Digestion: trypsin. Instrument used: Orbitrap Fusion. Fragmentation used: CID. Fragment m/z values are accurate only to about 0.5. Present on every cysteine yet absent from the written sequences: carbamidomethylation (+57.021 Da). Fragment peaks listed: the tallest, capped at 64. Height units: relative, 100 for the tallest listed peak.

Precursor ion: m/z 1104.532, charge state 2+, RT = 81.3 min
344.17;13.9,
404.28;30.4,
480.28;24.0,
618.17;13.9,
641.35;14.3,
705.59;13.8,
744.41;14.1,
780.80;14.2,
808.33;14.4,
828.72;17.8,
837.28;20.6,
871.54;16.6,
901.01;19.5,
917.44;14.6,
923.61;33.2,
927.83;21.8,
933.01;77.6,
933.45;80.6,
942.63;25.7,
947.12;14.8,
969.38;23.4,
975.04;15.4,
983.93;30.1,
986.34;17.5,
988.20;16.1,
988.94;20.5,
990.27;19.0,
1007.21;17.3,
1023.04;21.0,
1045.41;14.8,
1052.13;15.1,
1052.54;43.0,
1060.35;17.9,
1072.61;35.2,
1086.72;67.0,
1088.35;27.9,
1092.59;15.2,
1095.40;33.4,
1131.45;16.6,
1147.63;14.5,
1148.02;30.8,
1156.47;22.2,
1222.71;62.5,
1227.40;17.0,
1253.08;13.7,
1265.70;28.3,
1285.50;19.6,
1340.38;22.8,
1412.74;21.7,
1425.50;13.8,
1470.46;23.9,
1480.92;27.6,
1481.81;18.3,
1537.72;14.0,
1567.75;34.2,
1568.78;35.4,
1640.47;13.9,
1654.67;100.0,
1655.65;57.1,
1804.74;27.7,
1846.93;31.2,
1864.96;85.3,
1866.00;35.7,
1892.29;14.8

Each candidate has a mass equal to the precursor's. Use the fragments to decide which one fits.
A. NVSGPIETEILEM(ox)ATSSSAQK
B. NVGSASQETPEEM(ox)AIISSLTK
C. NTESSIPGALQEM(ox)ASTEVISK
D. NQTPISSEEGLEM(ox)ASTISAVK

Candidate D. Totals of matched b and y ions: 4 for A, 1 for B, 1 for C and 19 for D.

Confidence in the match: almost certain, 99%
Fragment ions:
| m/z | ion |
|---|---|
| 344.17 | b3+ |
| 404.28 | y4+ |
| 618.17 | y6+ |
| 641.35 | b6+ |
| 705.59 | y7+ |
| 923.61 | y9+ |
| 933.45 | y18++ |
| 969.38 | b9-NH3+ |
| 983.93 | y19++ |
| 986.34 | b9+ |
| 1052.54 | y10+ |
| 1095.40 | prec-H2O++ |
| 1147.63 | y11-H2O+ |
| 1156.47 | b11+ |
| 1222.71 | y12+ |
| 1285.50 | b12+ |
| 1480.92 | y14+ |
| 1481.81 | y14+ isotope |
| 1567.75 | y15+ |
| 1568.78 | y15+ isotope |
| 1654.67 | y16+ |
| 1655.65 | y16+ isotope |
| 1804.74 | b17+ |
| 1864.96 | y18+ |
| 1866.00 | y18+ isotope |